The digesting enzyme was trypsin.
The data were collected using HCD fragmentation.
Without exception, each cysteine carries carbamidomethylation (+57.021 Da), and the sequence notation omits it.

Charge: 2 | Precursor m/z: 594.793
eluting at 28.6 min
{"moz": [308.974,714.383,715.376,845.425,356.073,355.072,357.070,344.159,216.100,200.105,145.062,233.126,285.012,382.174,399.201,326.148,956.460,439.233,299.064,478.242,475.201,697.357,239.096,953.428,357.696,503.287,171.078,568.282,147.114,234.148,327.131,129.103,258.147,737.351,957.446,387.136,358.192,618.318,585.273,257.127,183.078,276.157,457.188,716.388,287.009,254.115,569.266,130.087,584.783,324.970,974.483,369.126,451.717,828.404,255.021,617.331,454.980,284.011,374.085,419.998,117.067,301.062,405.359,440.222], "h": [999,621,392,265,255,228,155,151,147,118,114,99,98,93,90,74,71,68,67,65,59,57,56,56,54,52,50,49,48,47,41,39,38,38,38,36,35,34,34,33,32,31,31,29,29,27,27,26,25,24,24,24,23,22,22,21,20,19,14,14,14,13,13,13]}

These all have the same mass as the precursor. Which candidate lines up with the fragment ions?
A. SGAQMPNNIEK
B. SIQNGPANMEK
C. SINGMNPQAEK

Candidate A: SGAQMPNNIEK.

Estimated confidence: very high, 99%
Peak assignments:
  714.38 y_6
  845.43 y_7
  344.16 b_4
  216.10 b_3
  145.06 b_2
  326.15 b_4-H2O
  956.46 y_8-NH3
  439.23 int PNNI
  478.24 y_8-H2O^2
  475.20 b_5
  697.36 y_6-NH3
  357.70 y_6^2
  503.29 y_4
  147.11 y_1
  327.13 b_4-NH3
  129.10 y_1-H2O
  258.15 y_2-H2O
  257.13 int GAQ
  276.16 y_2
  457.19 b_5-H2O
  130.09 y_1-NH3
  828.40 y_7-NH3
  617.33 y_5
  117.07 a_2